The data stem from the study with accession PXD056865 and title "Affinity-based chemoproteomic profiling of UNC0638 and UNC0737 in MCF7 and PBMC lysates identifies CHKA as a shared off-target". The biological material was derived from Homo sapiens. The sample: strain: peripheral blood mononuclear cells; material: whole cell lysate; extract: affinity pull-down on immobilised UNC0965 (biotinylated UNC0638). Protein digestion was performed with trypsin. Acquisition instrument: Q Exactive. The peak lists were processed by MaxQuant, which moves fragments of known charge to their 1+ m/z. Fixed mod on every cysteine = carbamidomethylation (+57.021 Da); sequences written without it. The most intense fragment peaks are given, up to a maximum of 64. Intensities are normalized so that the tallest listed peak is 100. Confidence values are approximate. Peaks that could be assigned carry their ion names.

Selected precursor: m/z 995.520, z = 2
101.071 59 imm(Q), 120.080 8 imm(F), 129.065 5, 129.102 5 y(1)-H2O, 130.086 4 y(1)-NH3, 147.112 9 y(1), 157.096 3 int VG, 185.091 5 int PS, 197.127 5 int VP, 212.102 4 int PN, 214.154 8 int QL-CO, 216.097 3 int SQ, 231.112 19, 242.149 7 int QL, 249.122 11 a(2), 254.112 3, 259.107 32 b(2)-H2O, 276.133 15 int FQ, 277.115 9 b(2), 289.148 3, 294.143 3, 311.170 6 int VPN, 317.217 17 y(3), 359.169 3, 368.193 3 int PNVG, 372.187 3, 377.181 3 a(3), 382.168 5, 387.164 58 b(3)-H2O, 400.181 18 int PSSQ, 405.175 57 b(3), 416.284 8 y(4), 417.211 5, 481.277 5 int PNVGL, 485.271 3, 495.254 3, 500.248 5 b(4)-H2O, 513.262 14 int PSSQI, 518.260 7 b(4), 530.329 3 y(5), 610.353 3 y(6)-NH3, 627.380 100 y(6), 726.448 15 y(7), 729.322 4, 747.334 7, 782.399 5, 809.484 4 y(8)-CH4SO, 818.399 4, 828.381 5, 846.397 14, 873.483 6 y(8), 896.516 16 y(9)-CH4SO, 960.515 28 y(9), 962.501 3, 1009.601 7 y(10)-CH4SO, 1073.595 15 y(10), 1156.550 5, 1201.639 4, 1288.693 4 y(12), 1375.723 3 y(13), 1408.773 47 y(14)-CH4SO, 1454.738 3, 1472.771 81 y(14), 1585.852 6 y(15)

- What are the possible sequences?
  EFQLPSSQISM(+15.99)VPNVGLK
Match probability: 0.99
Other candidates: none found

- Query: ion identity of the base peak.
  The peak at m/z 627.380 belongs to y(6), i.e. the last 6 residues (PNVGLK), charge 1+.

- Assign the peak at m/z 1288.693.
  The peak at m/z 1288.693 is the ion y(12), which here means the last 12 residues (SQISMVPNVGLK), charge 1+.